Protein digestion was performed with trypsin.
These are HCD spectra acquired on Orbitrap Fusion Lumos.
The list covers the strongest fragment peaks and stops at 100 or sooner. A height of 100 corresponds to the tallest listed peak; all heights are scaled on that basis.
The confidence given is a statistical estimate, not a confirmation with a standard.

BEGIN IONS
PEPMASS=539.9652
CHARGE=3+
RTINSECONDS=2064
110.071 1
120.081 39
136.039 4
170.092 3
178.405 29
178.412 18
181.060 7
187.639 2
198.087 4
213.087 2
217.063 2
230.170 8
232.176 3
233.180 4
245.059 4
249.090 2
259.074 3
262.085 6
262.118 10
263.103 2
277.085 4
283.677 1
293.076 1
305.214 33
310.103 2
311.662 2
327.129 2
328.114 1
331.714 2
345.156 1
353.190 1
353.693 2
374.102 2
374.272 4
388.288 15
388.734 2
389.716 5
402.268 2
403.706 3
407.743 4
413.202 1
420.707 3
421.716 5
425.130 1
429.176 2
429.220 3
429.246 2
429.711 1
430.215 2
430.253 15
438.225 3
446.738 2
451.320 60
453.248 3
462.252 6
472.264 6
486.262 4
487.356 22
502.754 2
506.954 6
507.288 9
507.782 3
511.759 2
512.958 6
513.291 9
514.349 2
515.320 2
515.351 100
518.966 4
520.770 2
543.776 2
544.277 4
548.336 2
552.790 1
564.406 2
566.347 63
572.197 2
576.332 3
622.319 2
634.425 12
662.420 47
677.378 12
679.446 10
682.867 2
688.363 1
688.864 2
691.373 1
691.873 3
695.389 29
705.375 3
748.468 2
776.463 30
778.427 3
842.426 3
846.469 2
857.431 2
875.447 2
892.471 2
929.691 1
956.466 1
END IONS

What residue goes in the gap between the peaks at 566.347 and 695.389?
Peak-to-peak difference 129.042; matches glutamate (E), residue mass 129.043.

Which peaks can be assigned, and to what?
120.08 = immonium F | 249.09 = int M(+15.99)E-CO | 259.07 = int M(+15.99)E-H2O | 262.09 = int NM(+15.99) | 262.12 = int FN | 277.09 = int M(+15.99)E | 283.68 = y2++ | 305.21 = tag ion | 374.27 = a1+ | 389.72 = y4-CH4SO++ | 402.27 = b1+ | 413.20 = y4-NH3++ | 421.72 = y4++ | 451.32 = y1+ | 487.36 = a2+ | 515.35 = b2+ | 548.34 = y2-H2O+ | 566.35 = y2+ | 634.43 = a3+ | 662.42 = b3+ | 677.38 = y3-H2O+ | 695.39 = y3+ | 748.47 = a4+ | 776.46 = b4+ | 778.43 = y4-CH4SO+ | 842.43 = y4+ | 892.47 = y5-CH4SO+ | 956.47 = y5+

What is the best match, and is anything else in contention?
  (+304.21)-PLFNM(+15.99)EDK(+304.21): 99%

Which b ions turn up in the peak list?
b1, b2, b3 and b4.

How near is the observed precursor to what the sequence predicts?
The calculated value is m/z 539.9649, and the resulting error is +0.5 ppm.

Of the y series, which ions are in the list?
y1, y2, y3, y4 and y5.